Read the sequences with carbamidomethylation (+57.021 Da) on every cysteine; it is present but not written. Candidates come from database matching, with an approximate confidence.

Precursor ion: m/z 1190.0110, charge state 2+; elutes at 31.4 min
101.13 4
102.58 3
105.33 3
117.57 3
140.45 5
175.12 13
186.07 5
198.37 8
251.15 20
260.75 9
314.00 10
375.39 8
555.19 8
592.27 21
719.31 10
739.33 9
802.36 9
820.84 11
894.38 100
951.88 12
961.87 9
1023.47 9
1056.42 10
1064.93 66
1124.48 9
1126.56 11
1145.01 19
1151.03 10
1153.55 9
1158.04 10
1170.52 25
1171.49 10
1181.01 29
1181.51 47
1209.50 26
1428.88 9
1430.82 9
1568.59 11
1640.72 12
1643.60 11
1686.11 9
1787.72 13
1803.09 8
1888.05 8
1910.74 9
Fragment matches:
175.12: y1
1170.52: y9
820.84: y13++
1787.72: y14
894.38: y14++
951.88: y15++
1064.93: y17++
251.15: b2
592.27: b5
739.33: b6
1209.50: b10
1056.42: y17-NH3++
1124.48: y18-H2O++
1181.01: p-H2O++
1181.51: p-NH3++
Proposed peptide: LHPEDFPEEDVYCCGAERR (0.90)
Elemental formula: C100H147N29O35S2
Matched intensity: 61%
Backbone bonds with an ion: 6 of 18

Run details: Recorded for this sample: run type: standard. Fragmentation was carried out by HCD. No biological sample was used; the peptides were synthesised.